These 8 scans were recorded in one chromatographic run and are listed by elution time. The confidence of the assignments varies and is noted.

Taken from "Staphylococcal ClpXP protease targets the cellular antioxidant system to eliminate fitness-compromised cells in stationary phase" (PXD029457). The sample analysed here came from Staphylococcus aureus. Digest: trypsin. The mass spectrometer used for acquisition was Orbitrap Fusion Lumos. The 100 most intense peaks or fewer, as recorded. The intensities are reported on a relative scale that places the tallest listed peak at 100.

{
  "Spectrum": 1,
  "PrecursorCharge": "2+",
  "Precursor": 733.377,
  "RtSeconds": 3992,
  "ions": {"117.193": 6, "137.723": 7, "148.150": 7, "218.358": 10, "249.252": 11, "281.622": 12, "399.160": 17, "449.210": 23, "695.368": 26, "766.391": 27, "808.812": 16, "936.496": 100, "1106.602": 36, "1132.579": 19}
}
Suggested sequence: SGNTGIGLAFVC(cam)AAK (good)
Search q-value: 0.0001
Precursor neutral mass: 1464.739 Da
Interpreted peaks:
399.160 → b5-H2O
766.391 → y7
936.496 → y9
1106.602 → y11

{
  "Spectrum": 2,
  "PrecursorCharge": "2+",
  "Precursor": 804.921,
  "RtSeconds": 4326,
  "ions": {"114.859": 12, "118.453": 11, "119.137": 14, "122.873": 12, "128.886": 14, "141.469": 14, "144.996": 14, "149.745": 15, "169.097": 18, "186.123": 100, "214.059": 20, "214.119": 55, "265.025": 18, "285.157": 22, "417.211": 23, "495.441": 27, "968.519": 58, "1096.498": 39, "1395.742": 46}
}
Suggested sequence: NVADQIGATTHVGNVL (tentative)
Precursor neutral mass: 1607.827 Da
Interpreted peaks:
186.123 → a2
214.119 → b2
285.157 → b3
968.519 → y10
1395.742 → y14

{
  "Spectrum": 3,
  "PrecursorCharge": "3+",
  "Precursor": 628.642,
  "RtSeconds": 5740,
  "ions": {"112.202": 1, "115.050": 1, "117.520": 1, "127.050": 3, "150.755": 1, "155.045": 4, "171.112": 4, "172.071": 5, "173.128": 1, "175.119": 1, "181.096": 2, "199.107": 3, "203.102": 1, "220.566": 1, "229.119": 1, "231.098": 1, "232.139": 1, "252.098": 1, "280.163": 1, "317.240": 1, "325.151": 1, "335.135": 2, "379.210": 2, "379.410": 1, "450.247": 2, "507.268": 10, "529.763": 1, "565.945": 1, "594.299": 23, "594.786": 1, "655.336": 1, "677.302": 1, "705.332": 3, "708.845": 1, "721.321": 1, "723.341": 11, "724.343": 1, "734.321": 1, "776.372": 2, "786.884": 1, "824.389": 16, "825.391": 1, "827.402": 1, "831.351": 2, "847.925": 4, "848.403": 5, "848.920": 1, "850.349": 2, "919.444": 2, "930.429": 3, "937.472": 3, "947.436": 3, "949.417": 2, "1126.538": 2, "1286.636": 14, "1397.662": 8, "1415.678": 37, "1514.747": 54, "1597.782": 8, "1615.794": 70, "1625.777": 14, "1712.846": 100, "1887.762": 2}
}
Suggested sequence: GNPTVEVEVLTESGAFGR + a sodium ion in place of a proton (+21.982 Da) (site open) (good)
Precursor neutral mass: 1882.904 Da
Interpreted peaks:
155.045 → b2-NH3
171.112 → internal PT-CO
172.071 → b2
175.119 → y1
181.096 → internal PT-H2O
199.107 → internal PT
203.102 → internal TE-CO
229.119 → internal VE
231.098 → internal TE
232.139 → y2
252.098 → b3-NH3
379.210 → y3
450.247 → y4
507.268 → y5
594.299 → y6
705.332 → y7-H2O
723.341 → y7
724.343 → y7 isotope
824.389 → y8
825.391 → y8 isotope
831.351 → b8-NH3
847.925 → y16-H2O^2
919.444 → a9
937.472 → y9
947.436 → b9
1286.636 → y12
1397.662 → y13-H2O
1415.678 → y13
1514.747 → y14
1597.782 → y15-H2O
1615.794 → y15
1712.846 → y16

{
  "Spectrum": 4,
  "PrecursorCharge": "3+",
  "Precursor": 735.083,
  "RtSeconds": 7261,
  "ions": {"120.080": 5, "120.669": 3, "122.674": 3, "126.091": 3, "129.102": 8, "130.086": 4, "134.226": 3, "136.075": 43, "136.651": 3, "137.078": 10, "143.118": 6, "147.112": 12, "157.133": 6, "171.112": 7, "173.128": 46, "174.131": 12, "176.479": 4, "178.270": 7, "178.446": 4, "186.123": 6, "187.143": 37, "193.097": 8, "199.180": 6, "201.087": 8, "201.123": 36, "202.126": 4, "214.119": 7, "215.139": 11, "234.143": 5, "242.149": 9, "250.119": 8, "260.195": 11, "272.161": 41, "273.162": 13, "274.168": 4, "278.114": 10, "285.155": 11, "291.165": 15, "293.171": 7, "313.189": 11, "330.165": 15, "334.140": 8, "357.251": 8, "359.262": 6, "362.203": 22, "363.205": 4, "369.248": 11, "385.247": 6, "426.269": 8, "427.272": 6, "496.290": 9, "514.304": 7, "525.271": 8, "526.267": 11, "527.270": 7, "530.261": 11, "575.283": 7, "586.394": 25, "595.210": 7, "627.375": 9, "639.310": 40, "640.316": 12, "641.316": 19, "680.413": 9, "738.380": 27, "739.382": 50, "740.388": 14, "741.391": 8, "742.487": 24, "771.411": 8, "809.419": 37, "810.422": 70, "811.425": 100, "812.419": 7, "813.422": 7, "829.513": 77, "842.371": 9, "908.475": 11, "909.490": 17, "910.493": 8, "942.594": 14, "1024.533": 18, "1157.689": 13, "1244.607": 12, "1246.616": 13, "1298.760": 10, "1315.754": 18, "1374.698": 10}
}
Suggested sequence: TIDAFLAGVGTGGTLSGVGK(ac)VLK (good)
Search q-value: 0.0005
Precursor neutral mass: 2202.227 Da
Interpreted peaks:
120.080 → Imm-F
126.091 → Imm-K(ac)-NH3
129.102 → y1-H2O
130.086 → y1-NH3
143.118 → Imm-K(ac)
147.112 → y1
187.143 → a2
214.119 → internal GVG
215.139 → b2
242.149 → internal LAG
260.195 → y2
272.161 → internal GTL
273.162 → internal GTL isotope
274.168 → internal GTL 2nd isotope
285.155 → internal AGVG
330.165 → b3
334.140 → internal DAF
359.262 → y3
426.269 → internal VGK(ac)V
530.261 → b5-H2O
586.394 → y5
742.487 → y7
771.411 → b8-H2O
829.513 → y8
942.594 → y9
1157.689 → y12
1315.754 → y14

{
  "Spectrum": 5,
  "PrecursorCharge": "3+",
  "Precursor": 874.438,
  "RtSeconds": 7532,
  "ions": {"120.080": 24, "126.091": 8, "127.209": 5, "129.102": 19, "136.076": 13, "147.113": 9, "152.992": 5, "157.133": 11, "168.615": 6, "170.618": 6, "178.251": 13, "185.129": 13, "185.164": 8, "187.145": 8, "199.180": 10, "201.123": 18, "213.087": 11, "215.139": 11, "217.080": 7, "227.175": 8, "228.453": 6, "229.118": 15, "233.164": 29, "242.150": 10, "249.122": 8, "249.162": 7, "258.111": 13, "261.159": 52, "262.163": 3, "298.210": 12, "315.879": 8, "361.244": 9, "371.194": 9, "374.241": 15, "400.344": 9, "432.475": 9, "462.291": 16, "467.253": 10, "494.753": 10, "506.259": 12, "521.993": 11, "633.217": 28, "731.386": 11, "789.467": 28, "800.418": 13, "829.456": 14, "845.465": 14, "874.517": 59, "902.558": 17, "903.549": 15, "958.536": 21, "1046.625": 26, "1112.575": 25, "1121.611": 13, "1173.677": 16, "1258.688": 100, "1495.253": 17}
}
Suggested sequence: FLILDEPTN(deam)GM(ox)DPDGSIDVLTTIK (good)
Precursor neutral mass: 2620.292 Da
Interpreted peaks:
120.080 → Imm-F
129.102 → y1-H2O
147.113 → y1
233.164 → a2
261.159 → b2
262.163 → b2 isotope
361.244 → y3
374.241 → b3
462.291 → y4
633.217 → internal PTN(deam)GM(ox)D
731.386 → b6
789.467 → y7
902.558 → y8
1046.625 → y10
1258.688 → y12

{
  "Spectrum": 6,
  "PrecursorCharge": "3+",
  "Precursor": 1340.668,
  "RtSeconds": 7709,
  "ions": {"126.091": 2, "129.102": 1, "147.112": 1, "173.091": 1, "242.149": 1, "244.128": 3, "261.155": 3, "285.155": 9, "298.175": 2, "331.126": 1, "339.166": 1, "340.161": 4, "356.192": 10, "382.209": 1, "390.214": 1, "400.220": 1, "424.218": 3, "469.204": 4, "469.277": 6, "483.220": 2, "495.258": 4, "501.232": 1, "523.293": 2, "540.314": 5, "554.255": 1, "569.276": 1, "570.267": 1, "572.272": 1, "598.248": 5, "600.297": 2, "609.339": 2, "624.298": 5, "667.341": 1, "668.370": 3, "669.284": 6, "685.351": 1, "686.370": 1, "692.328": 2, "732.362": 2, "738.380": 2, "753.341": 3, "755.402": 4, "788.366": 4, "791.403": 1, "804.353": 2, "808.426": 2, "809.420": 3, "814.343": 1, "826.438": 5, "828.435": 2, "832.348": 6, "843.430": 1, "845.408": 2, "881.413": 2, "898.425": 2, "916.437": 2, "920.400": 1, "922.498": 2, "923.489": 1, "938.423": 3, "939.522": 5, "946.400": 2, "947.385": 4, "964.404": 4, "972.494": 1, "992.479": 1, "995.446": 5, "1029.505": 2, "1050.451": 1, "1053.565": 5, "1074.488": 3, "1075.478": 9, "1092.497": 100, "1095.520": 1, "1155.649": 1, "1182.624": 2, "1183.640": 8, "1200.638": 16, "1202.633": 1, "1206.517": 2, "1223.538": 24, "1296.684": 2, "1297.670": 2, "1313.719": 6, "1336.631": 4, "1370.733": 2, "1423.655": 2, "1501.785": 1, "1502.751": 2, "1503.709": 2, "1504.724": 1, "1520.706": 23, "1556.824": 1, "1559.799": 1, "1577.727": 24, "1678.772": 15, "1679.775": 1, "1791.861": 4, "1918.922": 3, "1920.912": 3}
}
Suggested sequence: NK(ac)ALAQSAINFIGMGVSGGEIGALTGPSLMPGGQEEAYNK (good)
Precursor neutral mass: 4018.982 Da
Interpreted peaks:
126.091 → Imm-K(ac)-NH3
129.102 → y1-H2O
147.112 → y1
242.149 → internal K(ac)A
244.128 → y2-NH3
261.155 → y2
285.155 → b2
298.175 → internal PSL
331.126 → internal SGGE
339.166 → b3-NH3
340.161 → internal PGGQ
356.192 → b3
400.220 → internal LAQS
424.218 → y3
469.204 → internal PGGQE
469.277 → b4
495.258 → y4
523.293 → b5-NH3
540.314 → b5
598.248 → internal PGGQEE
624.298 → y5
668.370 → b6
738.380 → b7-NH3
753.341 → y6
755.402 → b7
808.426 → b8-H2O
809.420 → b8-NH3
826.438 → b8
920.400 → y8-H2O
922.498 → b9-NH3
938.423 → y8
939.522 → b9
995.446 → y9
1053.565 → b10
1074.488 → y10-H2O
1075.478 → y10-NH3
1092.497 → y10
1182.624 → b11-H2O
1200.638 → b11
1206.517 → y11-NH3
1223.538 → y11
1296.684 → b12-NH3
1313.719 → b12
1336.631 → y12
1370.733 → b13
1423.655 → y13
1501.785 → b14
1520.706 → y14
1577.727 → y15
1678.772 → y16
1679.775 → y16 isotope
1791.861 → y17

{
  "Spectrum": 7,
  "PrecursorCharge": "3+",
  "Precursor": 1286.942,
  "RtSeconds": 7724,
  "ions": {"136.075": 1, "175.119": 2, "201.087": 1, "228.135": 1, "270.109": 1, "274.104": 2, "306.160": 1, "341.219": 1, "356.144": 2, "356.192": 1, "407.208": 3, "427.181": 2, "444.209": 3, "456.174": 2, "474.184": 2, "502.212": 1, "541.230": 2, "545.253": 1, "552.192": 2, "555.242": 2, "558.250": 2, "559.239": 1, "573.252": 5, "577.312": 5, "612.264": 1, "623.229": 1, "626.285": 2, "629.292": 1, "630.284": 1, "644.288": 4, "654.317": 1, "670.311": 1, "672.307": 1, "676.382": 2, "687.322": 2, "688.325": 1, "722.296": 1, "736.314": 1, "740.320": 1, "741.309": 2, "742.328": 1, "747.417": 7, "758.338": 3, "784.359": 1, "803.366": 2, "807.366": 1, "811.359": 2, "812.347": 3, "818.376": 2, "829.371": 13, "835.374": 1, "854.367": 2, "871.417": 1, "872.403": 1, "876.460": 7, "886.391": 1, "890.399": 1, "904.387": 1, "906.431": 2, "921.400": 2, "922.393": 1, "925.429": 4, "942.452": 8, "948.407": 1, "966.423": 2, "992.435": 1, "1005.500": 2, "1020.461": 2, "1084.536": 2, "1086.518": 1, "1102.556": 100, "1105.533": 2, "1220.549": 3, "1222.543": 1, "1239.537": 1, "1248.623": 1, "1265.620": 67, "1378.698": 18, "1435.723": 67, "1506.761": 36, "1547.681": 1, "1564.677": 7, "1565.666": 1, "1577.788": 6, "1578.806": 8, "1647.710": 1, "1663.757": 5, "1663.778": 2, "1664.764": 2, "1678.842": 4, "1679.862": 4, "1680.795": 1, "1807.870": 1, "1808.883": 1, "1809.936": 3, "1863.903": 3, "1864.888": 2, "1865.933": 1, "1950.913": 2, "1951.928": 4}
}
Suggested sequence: AEASDVANAIYDGTDAVMLSGETAAGLYPEEAVK(ac)TMR (good)
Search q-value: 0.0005
Precursor neutral mass: 3857.804 Da
Interpreted peaks:
136.075 → Imm-Y
175.119 → y1
201.087 → b2
274.104 → internal ASD
306.160 → y2
341.219 → internal AVK(ac)
356.144 → internal PEE
356.192 → internal VANA
407.208 → y3
427.181 → internal PEEA
456.174 → b5-H2O
474.184 → b5
545.253 → a6
555.242 → b6-H2O
573.252 → b6
577.312 → y4
626.285 → b7-H2O
644.288 → b7
676.382 → y5
740.320 → b8-H2O
741.309 → b8-NH3
747.417 → y6
758.338 → b8
811.359 → b9-H2O
812.347 → b9-NH3
829.371 → b9
876.460 → y7
925.429 → b10-NH3
942.452 → b10
1005.500 → y8
1084.536 → y9-H2O
1102.556 → y9
1220.549 → b12
1265.620 → y10
1378.698 → y11
1435.723 → y12
1506.761 → y13
1564.677 → b16
1577.788 → y14
1663.757 → b17
1664.764 → b17 isotope
1678.842 → y15
1807.870 → y16
1808.883 → y16 isotope
1951.928 → y18

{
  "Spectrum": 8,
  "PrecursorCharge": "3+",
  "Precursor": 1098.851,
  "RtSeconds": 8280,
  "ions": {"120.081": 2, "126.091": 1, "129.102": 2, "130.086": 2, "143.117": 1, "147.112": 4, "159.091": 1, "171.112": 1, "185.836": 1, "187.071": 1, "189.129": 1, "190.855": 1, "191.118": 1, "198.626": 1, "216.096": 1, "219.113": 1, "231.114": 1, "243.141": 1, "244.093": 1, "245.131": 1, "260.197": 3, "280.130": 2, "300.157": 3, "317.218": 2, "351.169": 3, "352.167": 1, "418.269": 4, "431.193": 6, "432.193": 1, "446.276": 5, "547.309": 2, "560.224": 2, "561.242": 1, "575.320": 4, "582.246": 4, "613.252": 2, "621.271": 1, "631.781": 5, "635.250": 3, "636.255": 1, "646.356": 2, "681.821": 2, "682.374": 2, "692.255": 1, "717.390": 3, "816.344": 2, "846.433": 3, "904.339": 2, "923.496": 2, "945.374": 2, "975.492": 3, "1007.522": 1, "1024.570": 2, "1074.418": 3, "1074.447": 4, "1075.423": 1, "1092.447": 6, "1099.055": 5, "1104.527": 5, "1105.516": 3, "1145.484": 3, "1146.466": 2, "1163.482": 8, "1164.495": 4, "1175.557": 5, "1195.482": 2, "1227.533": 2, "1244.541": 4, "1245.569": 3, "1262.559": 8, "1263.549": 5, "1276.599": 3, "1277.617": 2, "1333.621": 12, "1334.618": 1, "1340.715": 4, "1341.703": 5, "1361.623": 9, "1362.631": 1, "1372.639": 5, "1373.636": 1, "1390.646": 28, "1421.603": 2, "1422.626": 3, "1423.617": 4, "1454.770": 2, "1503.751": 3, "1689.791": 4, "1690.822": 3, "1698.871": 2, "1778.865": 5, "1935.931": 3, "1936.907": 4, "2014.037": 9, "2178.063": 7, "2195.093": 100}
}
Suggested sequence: AFNEDDETK(ac)AVVMIGEIGGTAEEEAAEWIK (good)
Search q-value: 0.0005
Precursor neutral mass: 3293.531 Da
Interpreted peaks:
120.081 → Imm-F
126.091 → Imm-K(ac)-NH3
129.102 → y1-H2O
130.086 → y1-NH3
143.117 → Imm-K(ac)
147.112 → y1
159.091 → Imm-W
171.112 → internal AV
187.071 → internal GE
191.118 → a2
216.096 → internal GGT
219.113 → b2
231.114 → internal VM
244.093 → internal NE
245.131 → internal MI
260.197 → y2
300.157 → internal IGE
431.193 → internal MIGE
432.193 → internal MIGE isotope
446.276 → y3
575.320 → y4
582.246 → b10^2
631.781 → b11^2
646.356 → y5
692.255 → b6
717.390 → y6
846.433 → y7
904.339 → b8-H2O
975.492 → y8
1074.447 → b9-H2O
1092.447 → b9
1104.527 → y9
1145.484 → b10-H2O
1146.466 → b10-NH3
1163.482 → b10
1164.495 → b10 isotope
1175.557 → y10
1244.541 → b11-H2O
1262.559 → b11
1276.599 → y11
1333.621 → y12
1334.618 → y12 isotope
1361.623 → b12
1362.631 → b12 isotope
1372.639 → y13-H2O
1373.636 → y13-H2O isotope
1390.646 → y13
1503.751 → y14
1689.791 → y16